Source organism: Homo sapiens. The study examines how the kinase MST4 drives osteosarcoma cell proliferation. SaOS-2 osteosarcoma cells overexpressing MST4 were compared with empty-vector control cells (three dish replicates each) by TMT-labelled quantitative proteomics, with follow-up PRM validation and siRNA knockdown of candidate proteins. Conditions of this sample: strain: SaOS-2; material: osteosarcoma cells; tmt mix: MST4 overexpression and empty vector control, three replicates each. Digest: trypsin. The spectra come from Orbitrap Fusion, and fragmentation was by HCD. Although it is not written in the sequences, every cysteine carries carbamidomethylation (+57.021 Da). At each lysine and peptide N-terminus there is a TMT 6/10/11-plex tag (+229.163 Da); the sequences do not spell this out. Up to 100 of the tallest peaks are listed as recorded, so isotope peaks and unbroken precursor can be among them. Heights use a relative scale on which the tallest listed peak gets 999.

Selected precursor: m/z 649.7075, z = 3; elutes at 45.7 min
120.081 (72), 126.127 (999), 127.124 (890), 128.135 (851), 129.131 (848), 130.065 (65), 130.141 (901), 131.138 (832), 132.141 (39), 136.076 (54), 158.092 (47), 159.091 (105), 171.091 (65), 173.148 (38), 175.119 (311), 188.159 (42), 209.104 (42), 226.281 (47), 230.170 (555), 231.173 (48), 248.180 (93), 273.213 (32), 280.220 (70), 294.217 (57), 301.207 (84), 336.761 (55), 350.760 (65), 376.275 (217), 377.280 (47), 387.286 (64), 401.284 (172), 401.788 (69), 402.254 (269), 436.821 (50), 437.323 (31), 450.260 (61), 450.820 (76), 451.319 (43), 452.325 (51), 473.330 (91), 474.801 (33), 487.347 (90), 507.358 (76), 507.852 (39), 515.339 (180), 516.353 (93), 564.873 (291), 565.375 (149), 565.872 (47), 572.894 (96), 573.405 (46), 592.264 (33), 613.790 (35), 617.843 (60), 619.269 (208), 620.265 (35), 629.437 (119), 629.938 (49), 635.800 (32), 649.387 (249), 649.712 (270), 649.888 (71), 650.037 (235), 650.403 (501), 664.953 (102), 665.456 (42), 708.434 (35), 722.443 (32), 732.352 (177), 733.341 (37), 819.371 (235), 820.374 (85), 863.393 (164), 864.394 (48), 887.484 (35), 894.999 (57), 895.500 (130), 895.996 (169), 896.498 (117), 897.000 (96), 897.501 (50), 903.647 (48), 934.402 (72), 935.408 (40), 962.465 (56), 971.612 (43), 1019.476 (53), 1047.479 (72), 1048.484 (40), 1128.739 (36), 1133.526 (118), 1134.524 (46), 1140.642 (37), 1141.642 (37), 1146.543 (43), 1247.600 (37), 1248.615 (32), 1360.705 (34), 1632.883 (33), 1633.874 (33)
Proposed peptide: KLTVLDWQQSDR (99%)
Molecular formula: C81[13C]8H145N21[15N]2O25
Calculated monoisotopic mass: 1946.0991 Da
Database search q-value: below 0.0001
Source protein: Transcription elongation factor, mitochondrial (TEFM, Q96QE5)
Organism: Homo sapiens
Neutral mass: 1946.101 Da
Stretches of unproven order: W7-D11
Annotated peaks: 126.127 -> tag reporter; 127.124 -> tag reporter; 128.135 -> tag reporter; 129.131 -> tag reporter; 130.141 -> tag reporter; 131.138 -> tag reporter; 132.141 -> tag reporter 13C; 158.092 -> y1-NH3+; 159.091 -> Imm-W; 175.119 -> y1+; 230.170 -> tag ion; 231.173 -> tag ion 13C; 294.217 -> b1++; 350.760 -> b2++; 401.284 -> b3++; 401.788 -> b3++ 13C; 450.820 -> b4++; 451.319 -> b4++ 13C; 507.358 -> b5++; 564.873 -> b6++; 565.375 -> b6++ 13C; 565.872 -> b6++ 13C2; 819.371 -> y6+; 820.374 -> y6+ 13C; 934.402 -> y7+; 935.408 -> y7+ 13C; 1047.479 -> y8+; 1048.484 -> y8+ 13C; 1128.739 -> b6+; 1146.543 -> y9+; 1247.600 -> y10+; 1360.705 -> y11+